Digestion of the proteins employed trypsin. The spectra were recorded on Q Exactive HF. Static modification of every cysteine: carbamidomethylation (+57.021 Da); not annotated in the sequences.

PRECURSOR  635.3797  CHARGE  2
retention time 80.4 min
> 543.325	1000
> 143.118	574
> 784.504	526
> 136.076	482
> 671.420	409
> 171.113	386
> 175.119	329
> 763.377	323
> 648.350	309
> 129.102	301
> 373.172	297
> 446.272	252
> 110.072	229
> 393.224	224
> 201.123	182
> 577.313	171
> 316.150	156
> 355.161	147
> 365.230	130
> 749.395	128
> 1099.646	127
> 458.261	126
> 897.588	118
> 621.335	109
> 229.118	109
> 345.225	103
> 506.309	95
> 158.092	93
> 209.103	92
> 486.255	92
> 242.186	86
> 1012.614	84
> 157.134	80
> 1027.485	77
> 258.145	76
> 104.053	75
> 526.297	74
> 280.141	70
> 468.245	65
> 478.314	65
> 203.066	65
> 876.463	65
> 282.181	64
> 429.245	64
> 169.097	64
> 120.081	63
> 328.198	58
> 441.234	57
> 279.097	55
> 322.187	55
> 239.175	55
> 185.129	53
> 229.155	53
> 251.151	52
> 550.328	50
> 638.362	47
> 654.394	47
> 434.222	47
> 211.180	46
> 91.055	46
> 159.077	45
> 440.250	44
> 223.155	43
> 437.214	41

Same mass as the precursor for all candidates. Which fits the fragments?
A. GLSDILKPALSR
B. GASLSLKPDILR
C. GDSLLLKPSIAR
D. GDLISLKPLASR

GLSDILKPALSR, candidate A.

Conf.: very high
Ion assignments:
y1	175.119
y4	446.272
y5	543.325
y6	671.420
y7	784.504
y8	897.588
y9	1012.614
y10	1099.646
y10²⁺	550.328
b2	171.113
b3	258.145
b4	373.172
b5	486.255
y1-NH3	158.092
y4-NH3	429.245
y5-NH3	526.297
y6-NH3	654.394
b4-H2O	355.161
b5-H2O	468.245
a2	143.118
a5	458.261
internal AL-CO	157.134
internal PA	169.097
internal AL	185.129
internal LS	201.123
internal SD	203.066
internal DI	229.118
internal LK	242.186
internal PAL	282.181
internal LSD	316.150